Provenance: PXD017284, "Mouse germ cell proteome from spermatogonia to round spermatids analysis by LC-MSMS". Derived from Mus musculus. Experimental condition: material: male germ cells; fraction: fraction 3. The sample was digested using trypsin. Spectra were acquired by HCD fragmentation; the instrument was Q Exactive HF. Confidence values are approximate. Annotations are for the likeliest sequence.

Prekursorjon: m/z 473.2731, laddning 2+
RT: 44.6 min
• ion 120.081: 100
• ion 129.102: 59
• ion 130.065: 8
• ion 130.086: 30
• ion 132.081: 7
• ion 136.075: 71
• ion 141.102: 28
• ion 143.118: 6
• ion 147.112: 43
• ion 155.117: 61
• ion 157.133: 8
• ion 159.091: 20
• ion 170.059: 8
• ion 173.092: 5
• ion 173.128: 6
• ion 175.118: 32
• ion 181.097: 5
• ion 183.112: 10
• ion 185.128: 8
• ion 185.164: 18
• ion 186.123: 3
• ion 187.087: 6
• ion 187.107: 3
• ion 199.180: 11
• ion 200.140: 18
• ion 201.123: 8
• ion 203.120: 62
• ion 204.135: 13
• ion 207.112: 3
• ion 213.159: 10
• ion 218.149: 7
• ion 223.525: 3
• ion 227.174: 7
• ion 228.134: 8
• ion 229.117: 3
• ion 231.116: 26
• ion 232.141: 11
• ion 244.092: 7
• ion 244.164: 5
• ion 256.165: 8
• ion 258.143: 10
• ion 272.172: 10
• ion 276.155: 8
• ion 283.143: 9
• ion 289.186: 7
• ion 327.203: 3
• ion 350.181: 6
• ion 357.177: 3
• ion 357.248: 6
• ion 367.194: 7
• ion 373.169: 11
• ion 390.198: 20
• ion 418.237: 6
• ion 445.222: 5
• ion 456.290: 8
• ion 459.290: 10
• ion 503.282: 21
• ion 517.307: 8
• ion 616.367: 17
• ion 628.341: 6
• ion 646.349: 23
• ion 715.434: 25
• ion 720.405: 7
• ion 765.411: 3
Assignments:
- a2, 203.120
- y1-H2O, 129.102
- y1, 147.112
- y1-NH3, 130.086
- b2, 231.116
- y6, 715.434
- y4, 503.282
- y3, 390.198
- y5, 616.367
- y3-NH3, 373.169
- y2-H2O, 258.143
- y2, 276.155
- int(LNE), 357.177
Sequence: VMVILNEK - 99%
Chemical formula: C42H76N10O12S; Theoretical neutral mass: 944.5365 Da; Precursor error: -5.1 ppm; Intensity explained: 34%; Cleavages seen: 6 of 7; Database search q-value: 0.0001; Taxon: Mus musculus; Measured neutral mass: 944.532 Da; Residues the ladder does not order: V1-M2